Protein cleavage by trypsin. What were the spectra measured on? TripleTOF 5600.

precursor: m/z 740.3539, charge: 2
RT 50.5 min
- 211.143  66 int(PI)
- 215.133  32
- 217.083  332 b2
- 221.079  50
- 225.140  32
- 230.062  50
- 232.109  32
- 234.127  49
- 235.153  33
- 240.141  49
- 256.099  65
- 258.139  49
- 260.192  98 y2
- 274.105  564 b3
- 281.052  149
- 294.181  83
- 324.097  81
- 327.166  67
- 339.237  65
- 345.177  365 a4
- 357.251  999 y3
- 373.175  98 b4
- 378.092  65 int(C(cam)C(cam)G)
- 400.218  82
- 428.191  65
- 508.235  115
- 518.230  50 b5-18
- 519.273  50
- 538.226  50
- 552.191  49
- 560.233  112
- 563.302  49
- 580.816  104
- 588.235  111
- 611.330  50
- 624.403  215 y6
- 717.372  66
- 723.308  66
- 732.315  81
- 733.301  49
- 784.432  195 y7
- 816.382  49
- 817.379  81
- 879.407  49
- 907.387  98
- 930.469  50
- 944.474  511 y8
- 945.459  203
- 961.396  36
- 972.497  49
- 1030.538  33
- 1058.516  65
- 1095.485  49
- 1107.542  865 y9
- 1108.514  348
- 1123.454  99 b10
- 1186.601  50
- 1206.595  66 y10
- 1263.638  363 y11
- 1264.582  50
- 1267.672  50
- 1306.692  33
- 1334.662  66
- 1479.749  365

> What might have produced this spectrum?
SEGVYC(cam)C(cam)GPIPLK - confident

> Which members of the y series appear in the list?
y2, y3, y6, y7, y8, y9, y10 and y11.

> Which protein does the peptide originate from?
protein-glutamine gamma-glutamyltransferase (LOC110528485, A0A8C7UTF8), residues 2173 to 2185 (other genes whose proteins hold it: 3).

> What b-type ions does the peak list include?
b2, b3, b4 and b10.